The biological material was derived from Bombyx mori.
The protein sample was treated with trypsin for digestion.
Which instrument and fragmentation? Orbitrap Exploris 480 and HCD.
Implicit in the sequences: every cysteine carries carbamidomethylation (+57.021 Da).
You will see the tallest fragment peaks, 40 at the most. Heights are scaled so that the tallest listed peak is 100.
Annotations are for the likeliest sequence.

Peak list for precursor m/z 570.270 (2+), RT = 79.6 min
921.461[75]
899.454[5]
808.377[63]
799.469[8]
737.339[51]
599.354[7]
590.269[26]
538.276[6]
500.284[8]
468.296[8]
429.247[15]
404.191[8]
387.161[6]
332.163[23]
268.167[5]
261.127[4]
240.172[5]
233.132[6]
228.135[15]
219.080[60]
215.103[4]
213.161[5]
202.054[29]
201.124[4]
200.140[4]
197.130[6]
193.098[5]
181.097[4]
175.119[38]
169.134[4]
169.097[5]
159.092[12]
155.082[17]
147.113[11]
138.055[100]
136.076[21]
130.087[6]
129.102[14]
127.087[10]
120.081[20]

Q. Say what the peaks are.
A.
| m/z | ion |
|---|---|
| 175.119 | y1 +R |
| 404.191 | y3 +ND |
| 590.269 | y4 +W |
| 737.339 | y5 +F |
| 808.377 | y6 +A |
| 921.461 | y7 +L |
| 219.080 | b2 +AM[+15.9949] |
| 332.163 | b3 +L |
| 387.161 | y3-NH3 |
| 155.082 | b2-CH4SO |
| 268.167 | b3-CH4SO |
| 233.132 | internal M[+15.9949]L-CO |
| 261.127 | internal M[+15.9949]L |
| 120.081 | imm F |
| 159.092 | imm W |

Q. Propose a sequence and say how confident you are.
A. AM[+15.9949]LAFWNDR [high]
Looks chimeric with: INLSLVAPAGGK (2+), giving y1 147.113, b2 228.135, y5 429.247, y6 500.284, y7 599.354, y9 799.469